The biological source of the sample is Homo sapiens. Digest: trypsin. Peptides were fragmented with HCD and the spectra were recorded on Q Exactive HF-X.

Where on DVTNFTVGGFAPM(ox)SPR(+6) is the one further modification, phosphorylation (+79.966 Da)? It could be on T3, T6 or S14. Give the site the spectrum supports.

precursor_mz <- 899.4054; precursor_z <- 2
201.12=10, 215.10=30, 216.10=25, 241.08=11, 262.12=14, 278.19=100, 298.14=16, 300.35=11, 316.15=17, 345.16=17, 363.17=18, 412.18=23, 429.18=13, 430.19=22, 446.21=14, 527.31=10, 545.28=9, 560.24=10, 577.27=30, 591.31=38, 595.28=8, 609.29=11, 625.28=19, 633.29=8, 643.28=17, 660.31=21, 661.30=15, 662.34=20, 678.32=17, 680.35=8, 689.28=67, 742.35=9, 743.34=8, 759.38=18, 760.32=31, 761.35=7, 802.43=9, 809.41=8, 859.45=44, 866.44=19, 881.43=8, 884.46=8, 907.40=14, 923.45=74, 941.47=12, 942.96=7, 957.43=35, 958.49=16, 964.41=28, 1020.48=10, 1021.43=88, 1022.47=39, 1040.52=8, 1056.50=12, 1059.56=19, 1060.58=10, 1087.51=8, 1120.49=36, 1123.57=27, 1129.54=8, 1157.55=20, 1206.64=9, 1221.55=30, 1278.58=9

Take y5 at 689.28, y9 at 1021.43 and y10 at 1120.49: this evidence fits S14 and not T6. Fits S14, not T3: y5 at 689.28, y9 at 1021.43 and y10 at 1120.49. So it is S14: DVTNFTVGGFAPM(ox)S(ph)PR(+6).

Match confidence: 0.99
Fragment ions:
201.12,internal VT
215.10,b2
216.10,internal TN
262.12,internal NF
278.19,y2
298.14,b3-H2O
316.15,b3
345.16,internal TNF-H2O
363.17,internal TNF
412.18,b4-H2O
430.19,b4
560.24,b5-NH3
577.27,b5
591.31,y5-H3PO4
660.31,b6-H2O
661.30,b6-NH3
662.34,y6-H3PO4
678.32,b6
689.28,y5
759.38,b7-H2O
760.32,y6
809.41,y7-H3PO4
866.44,y8-H3PO4
907.40,y7
923.45,y9-H3PO4
964.41,y8
1020.48,b10-H2O
1021.43,y9
1056.50,y10-CH4SO
1120.49,y10
1123.57,y11-H3PO4
1157.55,y11-CH4SO
1221.55,y11